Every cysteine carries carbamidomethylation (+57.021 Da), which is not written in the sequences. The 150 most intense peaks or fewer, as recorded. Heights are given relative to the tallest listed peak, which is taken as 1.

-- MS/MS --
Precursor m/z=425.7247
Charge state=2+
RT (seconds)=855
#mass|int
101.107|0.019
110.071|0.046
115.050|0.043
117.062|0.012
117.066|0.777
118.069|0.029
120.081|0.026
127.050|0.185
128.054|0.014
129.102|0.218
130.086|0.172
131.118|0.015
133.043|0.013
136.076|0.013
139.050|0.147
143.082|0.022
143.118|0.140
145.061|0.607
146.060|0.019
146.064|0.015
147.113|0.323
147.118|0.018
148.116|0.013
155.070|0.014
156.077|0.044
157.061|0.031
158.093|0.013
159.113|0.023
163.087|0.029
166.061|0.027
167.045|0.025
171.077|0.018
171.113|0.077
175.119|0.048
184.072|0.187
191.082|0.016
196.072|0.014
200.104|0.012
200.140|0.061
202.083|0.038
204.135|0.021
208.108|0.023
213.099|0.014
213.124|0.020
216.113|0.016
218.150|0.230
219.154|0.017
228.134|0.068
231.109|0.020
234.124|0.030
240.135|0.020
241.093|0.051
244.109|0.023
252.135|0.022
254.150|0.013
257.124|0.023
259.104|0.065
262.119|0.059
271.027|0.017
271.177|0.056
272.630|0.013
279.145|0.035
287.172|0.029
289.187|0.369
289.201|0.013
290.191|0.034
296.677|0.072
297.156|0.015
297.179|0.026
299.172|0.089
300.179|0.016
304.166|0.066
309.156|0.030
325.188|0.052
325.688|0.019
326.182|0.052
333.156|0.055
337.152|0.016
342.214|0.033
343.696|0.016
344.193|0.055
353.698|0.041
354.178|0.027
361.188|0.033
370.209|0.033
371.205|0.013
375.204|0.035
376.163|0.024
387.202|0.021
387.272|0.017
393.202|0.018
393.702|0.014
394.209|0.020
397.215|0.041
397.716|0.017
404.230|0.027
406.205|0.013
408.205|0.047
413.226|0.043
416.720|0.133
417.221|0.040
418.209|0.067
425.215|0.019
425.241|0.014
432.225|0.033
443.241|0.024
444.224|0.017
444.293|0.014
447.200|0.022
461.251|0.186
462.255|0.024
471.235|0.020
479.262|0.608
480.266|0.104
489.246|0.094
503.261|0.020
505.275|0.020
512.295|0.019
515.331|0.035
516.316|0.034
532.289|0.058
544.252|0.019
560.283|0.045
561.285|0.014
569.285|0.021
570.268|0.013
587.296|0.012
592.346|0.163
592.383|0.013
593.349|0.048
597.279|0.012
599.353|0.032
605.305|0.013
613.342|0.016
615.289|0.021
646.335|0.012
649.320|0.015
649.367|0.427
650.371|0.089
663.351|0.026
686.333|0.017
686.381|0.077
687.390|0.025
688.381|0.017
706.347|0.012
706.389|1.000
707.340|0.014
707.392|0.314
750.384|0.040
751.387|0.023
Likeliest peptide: GSGGIW[Trp->Kynurenin]AAK (90%)
Modified residues: oxidation to kynurenine on W6; Precursor error: +0.4 ppm; Backbone bonds with an ion: 8 of 8; Protein: Serum amyloid A-4 protein (Saa4, P31532); Taxon: Mus musculus; Residues whose order the peaks leave open: none
Matched peaks: 147.113 y1, 218.150 y2, 289.187 y3, 479.262 y4, 240.135 y4++, 592.346 y5, 296.677 y5++, 649.367 y6, 325.188 y6++, 706.389 y7, 353.698 y7++, 397.215 y8++, 145.061 b2, 202.083 b3, 259.104 b4, 129.102 y1-H2O, 130.086 y1-NH3, 200.140 y2-H2O, 271.177 y3-H2O, 461.251 y4-H2O, 127.050 b2-H2O, 184.072 b3-H2O, 241.093 b4-H2O, 354.178 b5-H2O, 544.252 b6-H2O, 615.289 b7-H2O, 686.333 b8-H2O, 117.066 a2, 231.109 a4, 416.720 precursor-H2O++, 115.050 int. GG, 143.082 int. AA, 143.118 int. GI-CO, 171.113 int. GI, 228.134 int. GGI, 234.124 int. W[Trp->Kynurenin]A-CO, 262.119 int. W[Trp->Kynurenin]A, 304.166 int. IW[Trp->Kynurenin], 333.156 int. W[Trp->Kynurenin]AA, 361.188 int. GIW[Trp->Kynurenin], 375.204 int. IW[Trp->Kynurenin]A, 418.209 int. GGIW[Trp->Kynurenin], 432.225 int. GIW[Trp->Kynurenin]A, 101.107 K immonium, 118.069 a2 isotope, 128.054 b2-H2O isotope, 146.064 b2 isotope, 148.116 y1 isotope, 219.154 y2 isotope, 290.191 y3 isotope, 297.179 y5++ isotope, 325.688 y6++ isotope, 397.716 y8++ isotope, 417.221 precursor-H2O++ isotope, 462.255 y4-H2O isotope, 480.266 y4 isotope, 593.349 y5 isotope, 650.371 y6 isotope, 707.392 y7 isotope

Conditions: Species: Mus musculus. Conditions of this sample: material: blood plasma. The protein sample was treated with trypsin for digestion. The fragmentation method was HCD.